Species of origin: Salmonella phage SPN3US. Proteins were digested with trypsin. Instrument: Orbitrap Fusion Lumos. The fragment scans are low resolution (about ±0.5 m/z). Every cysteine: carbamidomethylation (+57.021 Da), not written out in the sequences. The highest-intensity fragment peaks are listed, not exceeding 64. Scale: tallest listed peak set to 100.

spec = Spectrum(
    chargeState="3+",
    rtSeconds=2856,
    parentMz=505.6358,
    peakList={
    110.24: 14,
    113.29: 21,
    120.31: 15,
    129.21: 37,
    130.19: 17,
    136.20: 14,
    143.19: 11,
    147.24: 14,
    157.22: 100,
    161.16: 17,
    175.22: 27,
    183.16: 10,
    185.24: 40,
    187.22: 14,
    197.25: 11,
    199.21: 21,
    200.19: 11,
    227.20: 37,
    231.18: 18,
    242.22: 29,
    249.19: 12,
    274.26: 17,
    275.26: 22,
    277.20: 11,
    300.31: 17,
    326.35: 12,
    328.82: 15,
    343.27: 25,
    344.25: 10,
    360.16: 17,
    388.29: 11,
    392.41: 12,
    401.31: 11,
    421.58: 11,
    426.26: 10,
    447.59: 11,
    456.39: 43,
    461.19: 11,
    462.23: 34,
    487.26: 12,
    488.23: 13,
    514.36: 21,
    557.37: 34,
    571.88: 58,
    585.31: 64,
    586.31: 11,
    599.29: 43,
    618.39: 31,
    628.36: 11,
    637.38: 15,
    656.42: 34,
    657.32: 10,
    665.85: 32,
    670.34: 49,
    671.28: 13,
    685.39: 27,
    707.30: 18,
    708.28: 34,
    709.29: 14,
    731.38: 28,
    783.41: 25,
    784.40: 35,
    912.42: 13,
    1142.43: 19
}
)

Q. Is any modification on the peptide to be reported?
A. None.

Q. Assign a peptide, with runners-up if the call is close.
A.
  RSVLEAQLTELKK - almost certain

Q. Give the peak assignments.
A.
147.24,y1
275.26,y2
388.29,y3
618.39,y5
731.38,y6
343.27,b3
456.39,b4
585.31,b5
656.42,b6
328.82,b6^2+
784.40,b7
685.39,b12^2+
557.37,a5
129.21,a1 or y1-18
586.31,b5 13C
657.32,b6 13C

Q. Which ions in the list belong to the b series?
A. b3, b4, b5, b6, b7 and b12.

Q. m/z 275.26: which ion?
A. You are looking at y2 at m/z 275.26, which corresponds to the last 2 residues (KK), charge 1+.